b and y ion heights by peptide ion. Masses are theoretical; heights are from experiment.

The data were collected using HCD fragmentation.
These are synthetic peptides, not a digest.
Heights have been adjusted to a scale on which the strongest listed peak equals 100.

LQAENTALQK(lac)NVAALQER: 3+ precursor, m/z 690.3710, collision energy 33
175.119	19 y1
242.150	27 b2
304.162	4 y2
313.187	9 b3
432.220	9 y3
442.230	4 b4
545.304	18 y4
616.341	36 y5
657.320	6 b6
687.378	100 y6
691.867	2 b12 2+
728.357	11 b7
786.447	27 y7
841.441	6 b8
883.476	6 b16 2+
900.490	41 y8
969.500	7 b9
1100.606	22 y9
1228.664	8 y10
1341.749	4 y11

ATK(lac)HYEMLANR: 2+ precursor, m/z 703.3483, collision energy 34
173.092	3 b2
175.119	25 y1
289.162	6 y2
360.199	10 y3
373.208	6 b3
473.283	9 y4
510.267	12 b4
517.248	37 y8 2+
559.271	2 b9 2+
604.324	23 y5
616.292	3 b10 2+
617.306	20 y9 2+
667.830	6 y10 2+
673.330	7 b5
733.366	46 y6
802.373	7 b6
896.429	100 y7
933.413	3 b7
1033.488	59 y8
1046.498	3 b8
1231.578	2 b10
1233.604	10 y9

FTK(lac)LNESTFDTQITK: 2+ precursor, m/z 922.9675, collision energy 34
147.113	23 y1
248.160	53 y2
249.123	13 b2
361.245	28 y3
449.239	70 b3
489.303	25 y4
562.324	10 b4
590.351	71 y5
676.366	4 b5
705.378	34 y6
805.409	7 b6
852.446	34 y7
953.494	31 y8
1040.526	76 y9
1169.568	37 y10
1283.611	100 y11
1396.695	52 y12
1596.812	7 y13

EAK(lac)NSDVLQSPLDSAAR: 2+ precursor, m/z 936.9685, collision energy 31
175.119	66 y1
201.087	5 b2
246.156	38 y2
317.193	11 y3
401.203	76 b3
404.225	59 y4
515.246	4 b4
519.252	9 y5
529.262	5 b9 2+
602.278	7 b5
621.304	3 b11 2+
632.336	2 y6
636.333	4 y12 2+
717.305	5 b6
729.389	100 y7
814.394	1 b15 2+
816.373	4 b7
816.421	93 y8
929.457	9 b8
944.480	58 y9
1057.516	1 b9
1057.564	90 y10
1144.548	3 b10
1156.632	38 y11
1271.659	26 y12
1358.691	16 y13
1472.734	26 y14
1672.850	2 y15

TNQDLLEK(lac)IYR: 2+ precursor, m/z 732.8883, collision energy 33
175.119	36 y1
216.098	33 b2
338.182	31 y2
344.156	7 b3
451.266	17 y3
459.183	17 b4
564.301	5 b9 2+
572.267	5 b5
651.382	42 y4
780.425	79 y5
814.394	2 b7
893.509	100 y6
1006.593	56 y7
1121.620	76 y8
1249.679	42 y9
1363.722	2 y10

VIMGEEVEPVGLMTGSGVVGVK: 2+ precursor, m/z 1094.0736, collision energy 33
147.113	10 y1
213.160	35 b2
246.181	3 y2
303.203	21 y3
344.200	3 b3
401.222	7 b4
402.271	28 y4
501.340	5 y5
530.264	9 b5
558.361	15 y6
645.393	10 y7
650.868	4 y14 2+
659.307	19 b6
702.414	24 y8
758.375	5 b7
803.462	28 y9
887.418	3 b8
934.503	25 y10
1047.587	7 y11
1104.608	39 y12
1140.561	2 b11
1203.677	8 y13
1300.729	100 y14
1429.772	25 y15
1528.840	11 y16
1657.883	5 y17
1843.947	2 y19

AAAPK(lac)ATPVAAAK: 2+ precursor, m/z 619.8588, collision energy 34
143.081	23 b2
147.113	11 y1
214.119	7 b3
218.150	8 y2
289.187	4 y3
311.171	2 b4
360.224	5 y4
440.250	5 b9 2+
464.777	3 y9 2+
511.287	4 b5
513.303	100 y10 2+
548.822	8 y11 2+
556.345	12 y6
582.325	2 b6
657.393	11 y7
683.372	1 b7
728.430	29 y8
879.493	3 b9
928.546	13 y9
1025.599	26 y10
1096.636	2 y11

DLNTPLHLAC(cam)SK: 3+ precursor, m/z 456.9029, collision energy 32
147.113	33 y1
229.118	68 b2
234.145	16 y2
289.652	3 y5 2+
343.161	6 b3
358.181	39 y6 2+
394.175	12 y3
414.723	10 y7 2+
463.250	100 y8 2+
465.213	29 y4
513.774	21 y9 2+
541.262	1 b5
568.282	1 b10 2+
570.795	37 y10 2+
578.297	37 y5
715.356	39 y6
791.405	1 b7
828.440	12 y7
925.492	43 y8
975.526	1 b9
1135.556	1 b10

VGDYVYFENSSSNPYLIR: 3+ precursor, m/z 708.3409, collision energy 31
157.097	54 b2
175.119	61 y1
272.124	47 b3
282.679	3 y4 2+
288.203	16 y2
331.205	57 y5 2+
388.227	11 y6 2+
401.287	18 y3
435.187	35 b4
518.775	6 y9 2+
534.256	67 b5
564.350	33 y4
640.318	5 y11 2+
661.403	100 y5
697.319	9 b6
775.446	39 y6
844.388	6 b7
862.478	29 y7
949.510	28 y8
973.430	6 b8
1036.542	24 y9
1087.473	8 b9
1150.585	16 y10
1174.505	1 b10
1261.537	1 b11
1279.628	8 y11
1589.759	3 y13

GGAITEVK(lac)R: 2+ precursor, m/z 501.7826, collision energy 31
115.050	5 b2
175.119	12 y1
186.087	56 b3
299.171	6 b4
302.177	1 y4 2+
352.701	1 y5 2+
375.235	5 y2
409.243	2 y6 2+
414.727	1 b8 2+
474.303	14 y3
603.346	22 y4
704.394	100 y5
817.478	14 y6
828.446	1 b8
888.515	1 y7